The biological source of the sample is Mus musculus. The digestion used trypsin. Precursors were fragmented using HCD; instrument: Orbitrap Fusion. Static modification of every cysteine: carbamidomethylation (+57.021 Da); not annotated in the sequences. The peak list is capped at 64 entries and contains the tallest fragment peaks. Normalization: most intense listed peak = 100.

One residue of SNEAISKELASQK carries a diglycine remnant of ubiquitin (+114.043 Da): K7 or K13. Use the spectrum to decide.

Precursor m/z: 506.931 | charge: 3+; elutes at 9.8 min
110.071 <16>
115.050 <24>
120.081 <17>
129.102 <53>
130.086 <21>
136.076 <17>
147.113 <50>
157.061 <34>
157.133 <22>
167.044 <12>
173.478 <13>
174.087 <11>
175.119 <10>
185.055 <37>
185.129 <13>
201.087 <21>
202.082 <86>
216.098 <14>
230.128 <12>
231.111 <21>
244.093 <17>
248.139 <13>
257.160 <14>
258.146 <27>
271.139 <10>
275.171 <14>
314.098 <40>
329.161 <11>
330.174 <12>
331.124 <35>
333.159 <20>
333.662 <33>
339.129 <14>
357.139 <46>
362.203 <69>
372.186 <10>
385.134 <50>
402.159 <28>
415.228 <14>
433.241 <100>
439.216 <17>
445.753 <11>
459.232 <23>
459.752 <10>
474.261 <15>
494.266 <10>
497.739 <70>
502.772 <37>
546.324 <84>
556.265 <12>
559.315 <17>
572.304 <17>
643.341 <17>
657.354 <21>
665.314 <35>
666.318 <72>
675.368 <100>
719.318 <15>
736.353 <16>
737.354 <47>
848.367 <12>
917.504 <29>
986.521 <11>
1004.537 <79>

Fits K7, not K13: y4 at 433.241, y5 at 546.324 and y6 at 675.368. SNEAISK[GG]ELASQK, with K7 as the site.

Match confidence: 99%
Ions assigned: 147.113 -> y1, 275.171 -> y2, 362.203 -> y3, 433.241 -> y4, 546.324 -> y5, 675.368 -> y6, 917.504 -> y7, 1004.537 -> y8, 502.772 -> y8(2+), 559.315 -> y9(2+), 202.082 -> b2, 331.124 -> b3, 402.159 -> b4, 129.102 -> y1-H2O, 130.086 -> y1-NH3, 257.160 -> y2-H2O, 258.146 -> y2-NH3, 415.228 -> y4-H2O, 657.354 -> y6-H2O, 986.521 -> y8-H2O, 185.055 -> b2-NH3, 314.098 -> b3-NH3, 385.134 -> b4-NH3, 174.087 -> a2, 157.133 -> internal-AI-CO, 185.129 -> internal-AI, 201.087 -> internal-EA, 216.098 -> internal-SQ, 244.093 -> internal-NE, 372.186 -> internal-K[GG]E, 572.304 -> internal-ISK[GG]E